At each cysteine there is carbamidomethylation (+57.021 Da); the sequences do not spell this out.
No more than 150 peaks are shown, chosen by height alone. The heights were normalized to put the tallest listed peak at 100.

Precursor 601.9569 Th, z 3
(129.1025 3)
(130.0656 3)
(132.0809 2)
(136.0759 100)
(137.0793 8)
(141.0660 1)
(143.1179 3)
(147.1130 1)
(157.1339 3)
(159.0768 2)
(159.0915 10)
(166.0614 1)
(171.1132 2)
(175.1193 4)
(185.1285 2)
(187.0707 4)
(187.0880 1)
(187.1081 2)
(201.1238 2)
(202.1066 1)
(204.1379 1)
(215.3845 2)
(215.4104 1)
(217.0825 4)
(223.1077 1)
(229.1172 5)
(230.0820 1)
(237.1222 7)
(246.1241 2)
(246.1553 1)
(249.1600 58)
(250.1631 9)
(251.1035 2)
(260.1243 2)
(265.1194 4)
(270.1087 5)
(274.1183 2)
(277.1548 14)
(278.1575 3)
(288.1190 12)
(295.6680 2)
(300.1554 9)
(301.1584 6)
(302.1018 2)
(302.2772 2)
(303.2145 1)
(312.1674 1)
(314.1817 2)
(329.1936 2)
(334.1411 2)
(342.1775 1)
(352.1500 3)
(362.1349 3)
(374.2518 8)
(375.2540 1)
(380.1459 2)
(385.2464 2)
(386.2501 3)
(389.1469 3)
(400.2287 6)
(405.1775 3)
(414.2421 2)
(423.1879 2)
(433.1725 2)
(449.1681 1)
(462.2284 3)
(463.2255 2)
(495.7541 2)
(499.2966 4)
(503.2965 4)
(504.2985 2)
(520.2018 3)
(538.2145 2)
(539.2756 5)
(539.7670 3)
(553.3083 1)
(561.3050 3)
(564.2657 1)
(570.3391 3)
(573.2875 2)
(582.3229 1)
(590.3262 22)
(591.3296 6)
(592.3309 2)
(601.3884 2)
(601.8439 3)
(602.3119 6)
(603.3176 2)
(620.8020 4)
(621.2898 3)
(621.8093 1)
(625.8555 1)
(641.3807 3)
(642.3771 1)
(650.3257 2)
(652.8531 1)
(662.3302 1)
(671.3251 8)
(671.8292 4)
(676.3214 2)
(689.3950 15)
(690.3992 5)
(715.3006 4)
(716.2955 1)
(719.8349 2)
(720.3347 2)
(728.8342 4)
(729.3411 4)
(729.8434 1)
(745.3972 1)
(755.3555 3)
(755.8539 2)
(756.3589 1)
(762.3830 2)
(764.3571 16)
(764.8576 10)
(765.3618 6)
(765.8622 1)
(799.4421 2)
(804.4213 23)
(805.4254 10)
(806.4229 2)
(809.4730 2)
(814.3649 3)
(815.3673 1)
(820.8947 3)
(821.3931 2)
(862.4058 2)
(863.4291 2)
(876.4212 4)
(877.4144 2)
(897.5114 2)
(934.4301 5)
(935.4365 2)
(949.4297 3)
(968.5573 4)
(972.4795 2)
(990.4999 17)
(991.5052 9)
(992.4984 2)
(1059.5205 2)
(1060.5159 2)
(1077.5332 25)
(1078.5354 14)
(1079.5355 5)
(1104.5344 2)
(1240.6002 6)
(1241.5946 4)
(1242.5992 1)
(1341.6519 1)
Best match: YLADTYSWDVSEARK
Estimated probability: 99%
Other contenders: none close
Formula: C81H118N20O27 | Calculated mass: 1802.8475 Da | Precursor error: +0.7 ppm | Explained intensity: 77% | Bonds covered: 14 of 14 | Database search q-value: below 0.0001 | Protein's organism: Ectocarpus siliculosus
Fragment ions: immonium Y (136.08) | a2+ (249.16) | y9+ (1077.53) | y7+ (804.42) | y5+ (590.33) | y8+ (990.50) | y13++ (764.36) | y6+ (689.40) | y9+ isotope (1078.54) | b2+ (277.15) | ADT internal (288.12) | immonium W (159.09) | y13++ isotope (764.86) | y7+ isotope (805.43) | LAD internal (300.16) | a2+ isotope (250.16) | y8+ isotope (991.51) | y11++ (671.33) | immonium Y isotope (137.08) | y3+ (374.25) | TY-CO internal (237.12) | y5+ isotope (591.33) | y13++ 2nd isotope (765.36) | y10+ (1240.60) | y6+ isotope (690.40) | ADT-H2O internal (270.11) | y9++ (539.28) | y9+ 2nd isotope (1079.54) | y10++ (620.80) | y4+ (503.30) | y12++ isotope (729.34) | DT internal (217.08) | y11++ isotope (671.83) | TY internal (265.12) | AD internal (187.07) | y12++ (728.83) | y10+ isotope (1241.59) | y1-H2O+ (129.10) | DTY-H2O internal (362.13) | y14++ (820.89) | b2+ isotope (278.16) | TYS internal (352.15) | y13-H2O++ (755.36) | SWD internal (389.15) | b7+ (814.36) | LA-CO internal (157.13) | LA internal (185.13) | y8++ (495.75) | y13-H2O++ isotope (755.85) | y7+ 2nd isotope (806.42) | y9-NH3+ (1060.52) | TYS-H2O internal (334.14) | SW internal (274.12) | AD-CO internal (159.08) | VS internal (187.11) | y14++ isotope (821.39) | y12-H2O++ (719.83) | y9-H2O+ (1059.52) | y5++ (295.67) | y12-H2O++ isotope (720.33) | y5+ 2nd isotope (592.33) | YS internal (251.10) | DTY internal (380.15) | SW-CO internal (246.12) | y4+ isotope (504.30) | y1+ (147.11) | y13++ 3rd isotope (765.86) | y12++ 2nd isotope (729.84) | b7+ isotope (815.37) | y2+ (303.21) | y3+ isotope (375.25) | y10+ 2nd isotope (1242.60) | YS-CO internal (223.11) | b5+ (564.27) | y13-H2O++ 2nd isotope (756.36) | y11+ (1341.65)

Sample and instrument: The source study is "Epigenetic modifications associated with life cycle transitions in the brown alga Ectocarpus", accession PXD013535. This sample is of Ectocarpus siliculosus origin. Experimental condition: strain: Ec32; material: histones from isolated nuclei; extract: acid-extracted histones, SDS-PAGE gel band, protease digest. Enzymatic digestion was performed using trypsin. Instrument: Q Exactive HF-X (fragmentation by HCD).